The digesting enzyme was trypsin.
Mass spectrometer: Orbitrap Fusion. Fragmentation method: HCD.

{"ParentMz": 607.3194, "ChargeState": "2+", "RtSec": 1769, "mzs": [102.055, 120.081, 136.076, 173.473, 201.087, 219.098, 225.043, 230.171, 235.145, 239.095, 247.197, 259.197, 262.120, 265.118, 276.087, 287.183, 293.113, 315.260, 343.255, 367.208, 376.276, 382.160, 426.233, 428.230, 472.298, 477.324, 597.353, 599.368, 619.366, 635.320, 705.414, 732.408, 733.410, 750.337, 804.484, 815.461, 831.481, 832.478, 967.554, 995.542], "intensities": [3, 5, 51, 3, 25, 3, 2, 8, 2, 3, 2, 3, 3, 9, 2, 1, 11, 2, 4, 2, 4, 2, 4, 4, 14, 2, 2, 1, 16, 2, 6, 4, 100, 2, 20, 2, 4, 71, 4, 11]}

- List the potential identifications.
  [+229.1629]-IEFNVYEA
Reliability: confident

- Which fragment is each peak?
  733.410 → b4
832.478 → b5
136.076 → immonium Y
201.087 → y2-H2O
804.484 → a5
619.366 → b3
472.298 → b2
995.542 → b6
293.113 → int(YE)
265.118 → int(YE-CO)
230.171 → intact tag
705.414 → a4
120.081 → immonium F
343.255 → b1
102.055 → immonium E
219.098 → y2
262.120 → int(FN)
382.160 → y3
315.260 → a1